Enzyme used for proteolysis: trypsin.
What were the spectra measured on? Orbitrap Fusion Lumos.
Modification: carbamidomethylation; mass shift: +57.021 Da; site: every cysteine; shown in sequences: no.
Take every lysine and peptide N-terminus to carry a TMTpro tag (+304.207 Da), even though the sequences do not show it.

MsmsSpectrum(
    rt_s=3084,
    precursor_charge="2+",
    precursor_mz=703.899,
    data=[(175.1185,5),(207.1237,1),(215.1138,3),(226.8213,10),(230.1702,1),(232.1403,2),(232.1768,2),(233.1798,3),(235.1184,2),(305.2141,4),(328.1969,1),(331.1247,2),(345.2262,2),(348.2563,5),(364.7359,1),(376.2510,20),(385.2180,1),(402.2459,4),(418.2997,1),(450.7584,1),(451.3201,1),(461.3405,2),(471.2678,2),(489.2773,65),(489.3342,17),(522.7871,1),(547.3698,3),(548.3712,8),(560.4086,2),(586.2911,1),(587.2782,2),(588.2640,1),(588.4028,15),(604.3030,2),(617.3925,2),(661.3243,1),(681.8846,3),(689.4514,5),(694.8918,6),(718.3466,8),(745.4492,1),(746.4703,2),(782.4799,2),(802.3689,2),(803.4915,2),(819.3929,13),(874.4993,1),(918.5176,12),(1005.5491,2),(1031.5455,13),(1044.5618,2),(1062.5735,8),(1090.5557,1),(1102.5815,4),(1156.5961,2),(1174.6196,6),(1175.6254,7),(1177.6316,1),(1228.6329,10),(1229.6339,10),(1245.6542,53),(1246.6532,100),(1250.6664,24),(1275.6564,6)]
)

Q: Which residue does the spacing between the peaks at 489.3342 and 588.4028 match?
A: Taking the difference yields 99.0686, in agreement with valine (V), residue mass 99.0684.

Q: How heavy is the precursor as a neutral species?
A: 1405.783 Da, found by subtracting 1.00728 from the m/z and multiplying the difference by 2.

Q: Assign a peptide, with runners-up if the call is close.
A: ALVTGGDSGIGR, probability 0.99

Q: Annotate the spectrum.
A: 175.1185 y1; 215.1138 y2-NH3; 232.1403 y2; 305.2141 intact tag; 328.1969 y3-NH3; 331.1247 TGGD internal; 345.2262 y3; 348.2563 a1; 376.2510 b1; 385.2180 y4-NH3; 402.2459 y4; 461.3405 a2; 471.2678 y5-H2O; 489.2773 y5; 489.3342 b2; 560.4086 a3; 586.2911 y6-H2O; 587.2782 y6-NH3; 588.4028 b3; 604.3030 y6; 661.3243 y7; 689.4514 b4; 694.8918 precursor-H2O++; 718.3466 y8; 746.4703 b5; 802.3689 y9-NH3; 803.4915 b6; 819.3929 y9; 918.5176 b7; 1005.5491 b8; 1031.5455 y11; 1044.5618 b9-H2O; 1062.5735 b9
Apparently also in the isolation window: LAQQEGQTGLPHPK, 3+, precursor 704.74. Ions: 451.3201 y1; 548.3712 y2; 617.3925 b3; 745.4492 b4; 782.4799 y4; 874.4993 b5